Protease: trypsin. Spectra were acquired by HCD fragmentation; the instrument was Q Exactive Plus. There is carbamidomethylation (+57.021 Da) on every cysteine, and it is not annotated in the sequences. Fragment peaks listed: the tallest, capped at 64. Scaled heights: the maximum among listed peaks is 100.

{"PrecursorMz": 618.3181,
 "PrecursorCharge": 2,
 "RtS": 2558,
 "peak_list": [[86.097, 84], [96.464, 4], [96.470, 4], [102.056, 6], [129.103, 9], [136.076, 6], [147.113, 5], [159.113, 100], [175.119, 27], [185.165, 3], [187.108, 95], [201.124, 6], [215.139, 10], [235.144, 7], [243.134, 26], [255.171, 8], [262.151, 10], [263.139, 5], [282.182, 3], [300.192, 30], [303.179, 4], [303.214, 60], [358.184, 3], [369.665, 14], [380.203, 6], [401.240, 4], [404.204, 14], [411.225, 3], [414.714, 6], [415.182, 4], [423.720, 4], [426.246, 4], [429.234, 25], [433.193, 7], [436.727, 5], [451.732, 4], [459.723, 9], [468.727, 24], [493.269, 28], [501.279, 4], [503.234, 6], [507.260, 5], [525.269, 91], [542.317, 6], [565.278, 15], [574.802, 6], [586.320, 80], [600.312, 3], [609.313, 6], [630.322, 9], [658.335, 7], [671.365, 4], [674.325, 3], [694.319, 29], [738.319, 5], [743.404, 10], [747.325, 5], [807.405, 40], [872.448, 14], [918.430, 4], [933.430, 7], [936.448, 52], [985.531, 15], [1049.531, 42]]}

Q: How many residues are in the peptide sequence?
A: 10 residues in total.

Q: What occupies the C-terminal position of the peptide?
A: Arginine (R)

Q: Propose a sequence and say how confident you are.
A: SVIELEM(ox)DKR (secure, 99%)

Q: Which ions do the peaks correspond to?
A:
159.113: a2
187.108: b2
525.269: y8^2+
86.097: immonium L/I
586.320: precursor-CH4SO^2+
303.214: y2
936.448: y7
1049.531: y8
807.405: y6
300.192: b3
694.319: y5
493.269: y8-CH4SO^2+
175.119: y1
243.134: int. IE
429.234: b4
468.727: y7^2+
985.531: y8-CH4SO
565.278: y4
404.204: y6^2+
872.448: y7-CH4SO
743.404: y6-CH4SO
215.139: int. IE-CO
459.723: y7-H2O^2+
630.322: y5-CH4SO
933.430: b8
574.802: y9^2+
609.313: precursor-H2O^2+
102.056: immonium E
542.317: b5
436.727: y7-CH4SO^2+
501.279: y4-CH4SO
918.430: y7-H2O
401.240: a4
671.365: b6
282.182: b3-H2O
411.225: b4-H2O

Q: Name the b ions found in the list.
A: b2, b3, b4, b5, b6 and b8.

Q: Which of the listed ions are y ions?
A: y1, y2, y4, y5, y6, y7, y8 and y9.